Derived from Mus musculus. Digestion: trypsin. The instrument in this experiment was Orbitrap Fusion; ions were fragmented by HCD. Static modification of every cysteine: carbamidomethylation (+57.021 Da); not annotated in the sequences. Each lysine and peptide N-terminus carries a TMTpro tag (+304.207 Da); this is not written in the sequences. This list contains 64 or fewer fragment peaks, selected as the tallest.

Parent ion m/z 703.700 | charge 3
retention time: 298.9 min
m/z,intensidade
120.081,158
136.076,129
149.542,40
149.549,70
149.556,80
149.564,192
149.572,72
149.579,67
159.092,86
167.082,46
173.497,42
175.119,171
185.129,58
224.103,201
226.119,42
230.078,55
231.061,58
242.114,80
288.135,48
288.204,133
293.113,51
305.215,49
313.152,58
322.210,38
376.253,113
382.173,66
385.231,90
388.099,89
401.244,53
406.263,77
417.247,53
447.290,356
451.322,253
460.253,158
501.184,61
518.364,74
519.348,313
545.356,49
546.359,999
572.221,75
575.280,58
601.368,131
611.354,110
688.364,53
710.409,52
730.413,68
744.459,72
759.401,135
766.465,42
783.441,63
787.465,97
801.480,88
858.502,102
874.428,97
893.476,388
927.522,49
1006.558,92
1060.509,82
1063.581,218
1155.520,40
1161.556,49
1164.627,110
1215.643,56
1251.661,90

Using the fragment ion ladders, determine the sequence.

For precursor m/z 703.700 and charge 3+: neutral mass 2108.078 Da.

y ions read from the C-terminal end; the starting point is water plus a proton (19.018):
y1 175.119: +156.101 = R
y? 460.253: +285.134 = maybe E + R, or V + W; order not shown
y? 575.280: +115.027 = D
y? 688.364: +113.084 = L/I
y? 759.401: +71.037 = A
y? 874.428: +115.027 = D
y? 1060.509: +186.081 = W
y? 1161.556: +101.047 = T
Taking the last y ion from MH+ leaves 947.53 = a gap (residues unknown)

The b series is read from the N-terminus and starts from a proton (1.007):
b1 406.263: +405.256 = T with the terminal +304.21
b2 519.348: +113.085 = L/I
b4 744.459: +225.111 = maybe P + Q; order not shown
b5 801.480: +57.021 = G

Between the cleavages of b 801.480 and y 1161.556, by the precursor mass: 147.06 = F

That gives TL[225.111 Da]GFTWDALD[285.134 Da]R; these steps do not settle the rest. Any L could be I.

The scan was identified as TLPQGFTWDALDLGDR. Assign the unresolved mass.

Gap 225.111 -> PQ (225.111)
Gap 285.134 -> LGD (285.132)
Its calculated mass is 2108.086 Da, and the precursor gives 2108.078.

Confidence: 99%
Assigned peaks: y1 +R = 175.119 | y4 +LGD = 460.253 | y5 +D = 575.280 | y6 +L = 688.364 | y7 +A = 759.401 | y8 +D = 874.428 | y9 +W = 1060.509 | y10 +T = 1161.556 | b1 +T = 406.263 | b2 +L = 519.348 | b4 +PQ = 744.459 | b5 +G = 801.480 | imm. F = 120.081 | imm. W = 159.092 | intact tag = 305.215